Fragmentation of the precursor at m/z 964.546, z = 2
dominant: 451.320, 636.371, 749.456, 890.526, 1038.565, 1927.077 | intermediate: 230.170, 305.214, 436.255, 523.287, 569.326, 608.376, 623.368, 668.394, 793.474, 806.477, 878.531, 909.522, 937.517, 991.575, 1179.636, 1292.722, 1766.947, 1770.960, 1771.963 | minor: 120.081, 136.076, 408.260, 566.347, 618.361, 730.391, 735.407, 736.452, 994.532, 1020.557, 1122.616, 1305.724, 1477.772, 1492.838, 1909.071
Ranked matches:
* (tmtpro)-MSILGMTPGLGDK(tmtpro) (0.99)
Mods: a TMTpro tag on the N-terminus and a TMTpro tag on K13
Formula: C72[13C]14H148N16[15N]4O24S2
Calculated mass: 1927.0768 Da
Intensity explained: 70%
Bonds covered: 12 of 12
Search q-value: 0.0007
Protein's organism: Rattus norvegicus
Precursor neutral mass: 1927.077 Da
Peptide ends: one end was not made by the enzyme
Ion assignments: 451.32 y1, 566.35 y2, 623.37 y3, 736.45 y4, 793.47 y5, 890.53 y6, 991.58 y7, 1122.62 y8, 1179.64 y9, 1292.72 y10, 1492.84 y12, 436.26 b1, 523.29 b2, 636.37 b3, 749.46 b4, 806.48 b5, 937.52 b6, 1038.57 b7, 1305.72 b10, 1477.77 b12, 618.36 b3-H2O, 1020.56 b7-H2O, 408.26 a1, 608.38 a3, 909.52 a6, 305.21 tag ion

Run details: The sample was prepared from Rattus norvegicus. Recorded for this sample: material: hippocampus; time: young adult (8 weeks old at start); tmt mix: ethanol gavage and water gavage rats; fraction: 19. Enzyme used for proteolysis: trypsin. What were the spectra measured on? Q Exactive HF.